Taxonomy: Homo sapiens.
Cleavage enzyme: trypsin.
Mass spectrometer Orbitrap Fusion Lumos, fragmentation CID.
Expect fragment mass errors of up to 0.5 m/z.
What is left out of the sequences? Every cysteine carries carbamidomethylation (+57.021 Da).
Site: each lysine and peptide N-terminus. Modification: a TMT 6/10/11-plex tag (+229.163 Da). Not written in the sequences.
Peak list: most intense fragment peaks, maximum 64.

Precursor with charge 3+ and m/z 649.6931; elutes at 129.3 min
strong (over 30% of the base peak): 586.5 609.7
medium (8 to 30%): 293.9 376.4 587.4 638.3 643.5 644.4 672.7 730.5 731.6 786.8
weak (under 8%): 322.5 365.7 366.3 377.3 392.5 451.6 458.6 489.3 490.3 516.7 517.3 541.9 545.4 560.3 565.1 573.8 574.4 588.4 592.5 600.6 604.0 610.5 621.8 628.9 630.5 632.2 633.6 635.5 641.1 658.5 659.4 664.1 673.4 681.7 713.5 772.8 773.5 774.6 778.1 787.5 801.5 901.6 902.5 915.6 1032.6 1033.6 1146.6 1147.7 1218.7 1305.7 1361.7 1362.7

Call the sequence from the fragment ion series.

Precursor at m/z 649.6931 and 3+, hence neutral mass 1946.057 Da.

With water plus a proton (19.018) as the starting point, the y ladder from the C-terminus reads:
y1 376.4: +357.4 = K(+229.16)
y2 489.3: +112.9 = L/I
y3 586.5: +97.2 = P
y4 643.5: +57.0 = G
y5 730.5: +87.0 = S
y6 801.5: +71.0 = A
y7 915.6: +114.1 = N
MH+ minus the last y ion: 1031.5 = a stretch of undetermined residues

b ions read from the N-terminal end; the starting point is a proton (1.007):
b? 545.4: +544.4 = a gap (could be E + W, after taking off the terminal +229.16, in either order)
b? 658.5: +113.1 = L/I
b? 773.5: +115.0 = D
b? 901.6: +128.1 = Q
b? 1032.6: +131.0 = M
b? 1146.6: +114.0 = N
b? 1361.7: +215.1 = a gap (could be N + T, or Q + S, in either order)
Whole peptide (MH+, less water) minus the last b ion: 567.4 = a stretch of undetermined residues

The steps fix <544.4>LDQMNASGPLK, where a mass stands for residues that they leave open. L stands for leucine or isoleucine, which have the same mass.

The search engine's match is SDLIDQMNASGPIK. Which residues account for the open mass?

[TMT6plex]-SDL accounts for the 544.4 gap (calc. 544.306).
Whole peptide: calculated 1946.055 Da, measured 1946.057.

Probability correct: 0.99
Ion assignments:
| m/z | ion |
|---|---|
| 293.9 | y3^2 |
| 376.4 | y1 |
| 377.3 | y1 M+1 |
| 489.3 | y2 |
| 545.4 | b3 |
| 573.8 | b8^2 |
| 586.5 | y3 |
| 609.7 | b9^2 |
| 643.5 | y4 |
| 644.4 | y4 M+1 |
| 658.5 | b4 |
| 659.4 | b4 M+1 |
| 672.7 | b11-H2O^2 or b11-NH3^2 |
| 730.5 | y5 |
| 773.5 | b5 |
| 774.6 | b5 M+1 |
| 786.8 | b13^2 |
| 801.5 | y6 |
| 901.6 | b6 |
| 915.6 | y7 |
| 1032.6 | b7 |
| 1146.6 | b8 |
| 1361.7 | b11 |